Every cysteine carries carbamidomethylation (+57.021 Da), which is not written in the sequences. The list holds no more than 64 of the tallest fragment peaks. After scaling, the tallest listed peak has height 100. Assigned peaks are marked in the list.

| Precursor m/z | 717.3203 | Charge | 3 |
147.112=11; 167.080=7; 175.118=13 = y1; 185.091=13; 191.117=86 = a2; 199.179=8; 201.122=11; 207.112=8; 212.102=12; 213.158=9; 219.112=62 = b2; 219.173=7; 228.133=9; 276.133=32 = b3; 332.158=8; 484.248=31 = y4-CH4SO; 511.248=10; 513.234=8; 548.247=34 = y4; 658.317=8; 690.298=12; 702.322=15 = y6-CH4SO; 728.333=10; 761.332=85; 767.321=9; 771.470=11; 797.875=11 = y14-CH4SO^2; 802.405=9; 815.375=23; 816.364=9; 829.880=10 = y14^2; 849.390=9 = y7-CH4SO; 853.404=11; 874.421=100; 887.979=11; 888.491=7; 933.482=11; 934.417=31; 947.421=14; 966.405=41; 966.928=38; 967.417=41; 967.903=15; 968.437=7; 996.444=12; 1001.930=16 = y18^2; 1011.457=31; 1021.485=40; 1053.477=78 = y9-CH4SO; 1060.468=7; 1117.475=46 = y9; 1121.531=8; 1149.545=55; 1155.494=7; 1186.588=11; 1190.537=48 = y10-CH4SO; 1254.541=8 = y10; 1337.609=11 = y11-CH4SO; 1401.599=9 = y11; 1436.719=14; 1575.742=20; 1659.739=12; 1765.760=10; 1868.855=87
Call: FAGSESAVFHGFFSMPEM(ox)R (0.98)
Formula: C97H136N24O28S2
Calculated monoisotopic mass: 2148.9397 Da
Precursor mass error: -0.3 ppm
Share of listed intensity explained: 36%
Bond coverage: 9 of 18
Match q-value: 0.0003
Measured neutral mass: 2148.939 Da
Order not shown by the fragments: S4-E5, S6-V8, G11-M15, P16-M18

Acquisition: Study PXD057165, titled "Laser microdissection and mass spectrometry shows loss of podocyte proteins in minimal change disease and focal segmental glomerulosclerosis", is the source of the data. The sample is from Homo sapiens. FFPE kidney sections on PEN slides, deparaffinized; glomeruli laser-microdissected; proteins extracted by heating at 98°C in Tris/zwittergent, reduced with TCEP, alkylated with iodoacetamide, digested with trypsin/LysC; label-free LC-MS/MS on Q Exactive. Recorded for this sample: material: kidney glomeruli (laser-microdissected, FFPE biopsy); clinical group: control (time zero kidney transplant). Proteins were cut into peptides with trypsin. These spectra were measured on Q Exactive.